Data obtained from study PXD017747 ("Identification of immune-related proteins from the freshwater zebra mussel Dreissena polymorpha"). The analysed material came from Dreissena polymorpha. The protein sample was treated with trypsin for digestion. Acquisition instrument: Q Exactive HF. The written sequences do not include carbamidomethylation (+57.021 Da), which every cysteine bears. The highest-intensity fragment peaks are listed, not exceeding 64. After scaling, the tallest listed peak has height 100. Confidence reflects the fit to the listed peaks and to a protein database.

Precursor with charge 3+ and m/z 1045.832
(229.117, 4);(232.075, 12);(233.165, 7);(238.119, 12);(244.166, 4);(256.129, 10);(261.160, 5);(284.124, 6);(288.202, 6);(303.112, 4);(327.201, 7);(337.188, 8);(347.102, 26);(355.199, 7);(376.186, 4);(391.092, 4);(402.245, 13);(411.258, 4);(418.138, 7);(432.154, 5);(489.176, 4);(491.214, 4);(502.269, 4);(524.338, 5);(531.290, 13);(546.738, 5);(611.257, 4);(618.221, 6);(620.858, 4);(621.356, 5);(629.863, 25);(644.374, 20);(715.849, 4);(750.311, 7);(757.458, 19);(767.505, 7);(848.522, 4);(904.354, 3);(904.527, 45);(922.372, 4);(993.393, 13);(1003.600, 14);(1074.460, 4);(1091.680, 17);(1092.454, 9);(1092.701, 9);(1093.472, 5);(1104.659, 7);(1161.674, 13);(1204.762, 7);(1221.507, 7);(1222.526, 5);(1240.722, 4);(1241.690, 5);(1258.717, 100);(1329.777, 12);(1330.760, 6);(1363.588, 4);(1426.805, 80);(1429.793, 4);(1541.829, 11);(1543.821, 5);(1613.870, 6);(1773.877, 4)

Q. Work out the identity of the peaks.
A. LD internal 229.117, AC internal 232.075, a2 233.165, PGT-H2O internal 238.119, PGT internal 256.129, b2 261.160, ADP internal 284.124, y2 288.202, AAC internal 303.112, CAD internal 347.102, PGTV internal 355.199, b3 376.186, DDC internal 391.092, y3 402.245, ACAD internal 418.138, DCVG internal 432.154, b4 491.214, PGTVF internal 502.269, y4 531.290, y11-H2O 2+ 620.858, y11-NH3 2+ 621.356, y11 2+ 629.863, y5 644.374, b6 750.311, y6 757.458, b8-H2O 904.354, y7 904.527, b8 922.372, b9 993.393, y8 1003.600, b10-H2O 1074.460, b10 1092.454, y9 1104.659, y10 1161.674, b11 1221.507, y11-H2O 1240.722, y11-NH3 1241.690, y11 1258.717, y12 1329.777, b13 1363.588, y13 1426.805, y14 1541.829

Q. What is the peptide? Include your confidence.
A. FLDDCVGDAVEAACADPAPGTVFLLENLR, probability 99%

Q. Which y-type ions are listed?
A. y2, y3, y4, y5, y6, y7, y8, y9, y10, y11, y12, y13 and y14.

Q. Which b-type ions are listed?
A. b2, b3, b4, b6, b8, b9, b10, b11 and b13.